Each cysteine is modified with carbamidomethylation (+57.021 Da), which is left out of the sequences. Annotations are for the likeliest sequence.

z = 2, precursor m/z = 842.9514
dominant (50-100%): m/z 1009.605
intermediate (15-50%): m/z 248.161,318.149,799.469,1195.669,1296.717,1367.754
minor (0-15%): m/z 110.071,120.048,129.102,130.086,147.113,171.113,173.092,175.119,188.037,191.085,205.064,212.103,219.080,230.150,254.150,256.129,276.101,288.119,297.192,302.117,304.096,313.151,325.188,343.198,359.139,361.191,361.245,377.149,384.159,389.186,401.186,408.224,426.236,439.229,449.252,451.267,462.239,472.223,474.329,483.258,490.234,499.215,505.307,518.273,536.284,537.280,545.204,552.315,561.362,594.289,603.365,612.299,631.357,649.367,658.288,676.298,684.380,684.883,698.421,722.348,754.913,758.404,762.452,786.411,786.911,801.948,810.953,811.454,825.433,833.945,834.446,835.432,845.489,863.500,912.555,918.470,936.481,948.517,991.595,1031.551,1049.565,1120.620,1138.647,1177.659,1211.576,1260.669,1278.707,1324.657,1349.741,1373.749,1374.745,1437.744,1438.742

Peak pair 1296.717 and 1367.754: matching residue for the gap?
Observed difference: 71.037. Matching residue: alanine (A). Residue mass: 71.037.

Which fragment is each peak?
147.113 = y1, 248.161 = y2, 361.245 = y3, 474.329 = y4, 561.362 = y5, 698.421 = y6, 799.469 = y7, 912.555 = y8, 1009.605 = y9, 505.307 = y9^2+, 1138.647 = y10, 1195.669 = y11, 1296.717 = y12, 1367.754 = y13, 684.380 = y13^2+, 786.411 = y15^2+, 171.113 = b2, 318.149 = b3, 389.186 = b4, 490.234 = b5, 676.298 = b7, 1211.576 = b12, 1324.657 = b13, 1437.744 = b14, 129.102 = y1-18, 130.086 = y1-17, 230.150 = y2-18, 991.595 = y9-18, 1177.659 = y11-18, 1278.707 = y12-18, 1349.741 = y13-18, 254.150 = b3-64, 325.188 = b4-64, 426.236 = b5-64, 472.223 = b5-18, 483.258 = b6-64, 612.299 = b7-64, 658.288 = b7-18, 1260.669 = b13-64, 1373.749 = b14-64, 361.191 = a4, 462.239 = a5, 810.953 = parent-64^2+, 833.945 = parent-18^2+, 834.446 = parent-17^2+, 173.092 = internal AT, 191.085 = internal M[+15.9949]A-28, 205.064 = internal GM[+15.9949], 219.080 = internal M[+15.9949]A, 276.101 = internal GM[+15.9949]A, 288.119 = internal TGE, 377.149 = internal GM[+15.9949]AT, 439.229 = internal ITHS, 449.252 = internal PITH, 451.267 = internal HSLL, 536.284 = internal PITHS, 649.367 = internal PITHSL, 110.071 = immonium H, 537.280 = internal PITHS M+1, 684.883 = y13^2+ M+1, 786.911 = y15^2+ M+1, 811.454 = parent-64^2+ M+1, 1374.745 = b14-64 M+1, 1438.742 = b14 M+1

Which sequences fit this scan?
LGM[+15.9949]ATGEPITHSLLTK (99%)

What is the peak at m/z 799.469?
m/z 799.469 is labelled y7, which refers to the last 7 residues (THSLLTK), charge 1+.